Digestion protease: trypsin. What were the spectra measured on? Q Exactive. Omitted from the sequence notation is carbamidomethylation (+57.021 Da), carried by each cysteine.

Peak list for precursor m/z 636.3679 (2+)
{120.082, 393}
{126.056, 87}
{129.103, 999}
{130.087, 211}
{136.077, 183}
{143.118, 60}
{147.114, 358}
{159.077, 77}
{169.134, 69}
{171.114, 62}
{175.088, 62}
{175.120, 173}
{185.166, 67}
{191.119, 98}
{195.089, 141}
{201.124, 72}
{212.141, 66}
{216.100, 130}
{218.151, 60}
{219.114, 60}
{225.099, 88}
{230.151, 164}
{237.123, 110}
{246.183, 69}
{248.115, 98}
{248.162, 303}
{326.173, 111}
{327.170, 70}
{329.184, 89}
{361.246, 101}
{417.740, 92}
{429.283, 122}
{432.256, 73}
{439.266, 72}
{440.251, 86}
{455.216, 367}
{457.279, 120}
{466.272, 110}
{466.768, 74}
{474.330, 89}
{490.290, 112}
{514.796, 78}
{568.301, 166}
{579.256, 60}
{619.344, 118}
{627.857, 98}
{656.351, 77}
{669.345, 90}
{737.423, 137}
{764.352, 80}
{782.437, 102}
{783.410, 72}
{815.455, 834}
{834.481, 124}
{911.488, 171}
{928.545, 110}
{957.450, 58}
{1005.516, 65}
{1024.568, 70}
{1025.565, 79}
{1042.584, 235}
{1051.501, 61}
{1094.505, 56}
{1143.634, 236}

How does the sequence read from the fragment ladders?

With a charge of 2+, the precursor at m/z 636.3679 amounts to 1270.721 Da as a neutral molecule.

y ions: C-terminus first, starting mass water plus a proton (19.018):
y1 147.114: +128.096 = K
y2 248.162: +101.048 = T
y3 361.246: +113.084 = L/I
y4 490.290: +129.044 = E
y? 815.455: +325.165 = unidentified residues
y? 928.545: +113.090 = L/I
y? 1042.584: +114.039 = N
y? 1143.634: +101.050 = T
MH+ exceeds the last y ion by 128.09, corresponding to K

b ions read from the N-terminal end; the starting point is a proton (1.007):
b2 230.151: +229.144 = possibly K + T (order not shown)
b4 457.279: +227.128 = possibly A + R, or L/I + N, or Q + V (order not shown)
b? 782.437: +325.158 = unidentified residues
b? 911.488: +129.051 = E
b? 1024.568: +113.080 = L/I
Delta (MH+ - H2O - last b): 229.15 = possibly K + T (order not shown)

So far the sequence reads KTNL<gap 325.158>ELTK, with masses in place of the unread parts. Read L as L or I.

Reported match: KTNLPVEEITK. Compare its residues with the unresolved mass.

PVE weighs 325.164, for the gap of 325.158.
Total: 1270.713 Da calculated, 1270.721 Da from the precursor.

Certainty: almost certain
Annotation: y1-H2O = 129.103, y1-NH3 = 130.087, y1 = 147.114, b2-H2O = 212.141, b2 = 230.151, y2 = 248.162, int(PVE) = 326.173, b3-NH3 = 327.170, int(TNL) = 329.184, y3 = 361.246, a4 = 429.283, b4-H2O = 439.266, b4-NH3 = 440.251, int(PVEE) = 455.216, b4 = 457.279, y4 = 490.290, int(PVEEI) = 568.301, prec-NH3++ = 627.857, int(PVEEIT) = 669.345, b7 = 782.437, y7 = 815.455, b8 = 911.488, y8 = 928.545, b9 = 1024.568, y9-NH3 = 1025.565, y9 = 1042.584, y10 = 1143.634